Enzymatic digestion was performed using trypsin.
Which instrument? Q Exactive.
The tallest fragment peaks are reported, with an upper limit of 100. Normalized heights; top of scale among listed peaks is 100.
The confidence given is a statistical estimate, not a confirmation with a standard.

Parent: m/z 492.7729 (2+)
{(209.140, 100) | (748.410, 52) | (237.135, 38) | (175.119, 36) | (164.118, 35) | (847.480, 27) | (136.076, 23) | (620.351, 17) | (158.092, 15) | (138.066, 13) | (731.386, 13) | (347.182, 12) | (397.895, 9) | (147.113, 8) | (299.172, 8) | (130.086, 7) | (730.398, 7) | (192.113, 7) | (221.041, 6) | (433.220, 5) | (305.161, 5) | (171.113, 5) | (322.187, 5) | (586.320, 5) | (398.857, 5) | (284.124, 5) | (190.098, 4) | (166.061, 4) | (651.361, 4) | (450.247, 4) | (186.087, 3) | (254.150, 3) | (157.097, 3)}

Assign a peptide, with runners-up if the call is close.
HVQGIQFR 0.99

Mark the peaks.
a2 = 209.14, y6 = 748.41, b2 = 237.14, y1 = 175.12, y7 = 847.48, y5 = 620.35, y1-NH3 = 158.09, y6-NH3 = 731.39, b3-H2O = 347.18, int QGI = 299.17, y3-NH3 = 433.22, y2-NH3 = 305.16, int GI = 171.11, y2 = 322.19, y3 = 450.25, int QG = 186.09

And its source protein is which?
Glycogen debranching enzyme (AGL, A8BQB4), residues 1212 to 1219.

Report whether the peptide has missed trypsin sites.
No site was missed.

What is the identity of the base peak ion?
The peak at m/z 209.140 is the ion a2, which here means the first 2 residues (HV), charge 1+, minus CO.